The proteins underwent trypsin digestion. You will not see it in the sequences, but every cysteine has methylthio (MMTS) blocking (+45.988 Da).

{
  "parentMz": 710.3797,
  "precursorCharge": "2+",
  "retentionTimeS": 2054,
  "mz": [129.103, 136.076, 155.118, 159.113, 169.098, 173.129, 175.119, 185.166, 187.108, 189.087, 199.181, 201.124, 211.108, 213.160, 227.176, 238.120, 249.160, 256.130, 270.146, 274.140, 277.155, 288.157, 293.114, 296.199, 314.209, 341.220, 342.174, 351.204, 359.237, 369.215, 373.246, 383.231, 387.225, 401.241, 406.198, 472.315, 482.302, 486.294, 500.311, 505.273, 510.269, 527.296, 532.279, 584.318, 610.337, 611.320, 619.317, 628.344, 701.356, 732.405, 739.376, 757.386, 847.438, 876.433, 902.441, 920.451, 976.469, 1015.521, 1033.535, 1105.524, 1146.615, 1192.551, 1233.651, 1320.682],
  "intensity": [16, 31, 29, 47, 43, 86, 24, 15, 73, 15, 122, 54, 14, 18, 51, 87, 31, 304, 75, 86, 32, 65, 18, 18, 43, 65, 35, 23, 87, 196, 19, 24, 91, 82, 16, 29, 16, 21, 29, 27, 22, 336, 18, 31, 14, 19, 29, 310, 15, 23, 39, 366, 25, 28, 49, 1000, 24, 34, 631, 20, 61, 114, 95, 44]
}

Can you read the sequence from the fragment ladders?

The precursor ion (m/z 710.3797, charge 2+) has a neutral mass of 1418.745 Da.

The y ions, taken from the C-terminus, build up from water plus a proton (19.018):
y1 175.119: +156.101 = R
y? 527.296: +352.177 = an open gap
y? 628.344: +101.048 = T
y? 757.386: +129.042 = E
y? 920.451: +163.065 = Y
y? 1033.535: +113.084 = L/I
y? 1146.615: +113.080 = L/I
y? 1233.651: +87.036 = S
y? 1320.682: +87.031 = S
Delta mass, final y ion to intact peptide (MH+): 99.07 = V

b ladder from the N-terminus, baseline proton = 1.007:
b2 187.108: +186.101 = a gap, perhaps S + V
b3 274.140: +87.032 = S
b4 387.225: +113.085 = L/I
b5 500.311: +113.086 = L/I

These steps get as far as VSSLLYET[352.177]R, leaving the gaps open. Each L may be isoleucine.

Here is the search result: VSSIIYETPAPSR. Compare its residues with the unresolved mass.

352.177: PAPS, 352.175 by calculation
The peptide's calculated mass is 1418.741 Da.

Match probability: 0.99
Assignments: 920.451 is y8, 1033.535 is y9, 757.386 is y7, 527.296 is y5, 628.344 is y6, 256.130 is b3-H2O, 369.215 is b4-H2O, 199.181 is internal-II-CO, 1233.651 is y11, 387.225 is b4, 173.129 is internal-SI-CO, 274.140 is b3, 401.241 is internal-SSII, 270.146 is internal-TPA, 187.108 is b2, 288.157 is internal-SSI, 1146.615 is y10, 201.124 is internal-SI, 227.176 is internal-II, 902.441 is y8-H2O, 159.113 is a2, 1320.682 is y12, 169.098 is b2-H2O, 314.209 is internal-SII, 739.376 is y7-H2O, 342.174 is y3-NH3, 1015.521 is y9-H2O, 277.155 is internal-IY, 136.076 is Imm-Y, 249.160 is internal-IY-CO, 472.315 is a5, 500.311 is b5, 175.119 is y1, 510.269 is y5-NH3, 611.320 is y6-NH3, 293.114 is internal-YE, 296.199 is internal-SII-H2O, 406.198 is internal-IYE, 482.302 is b5-H2O, 610.337 is y6-H2O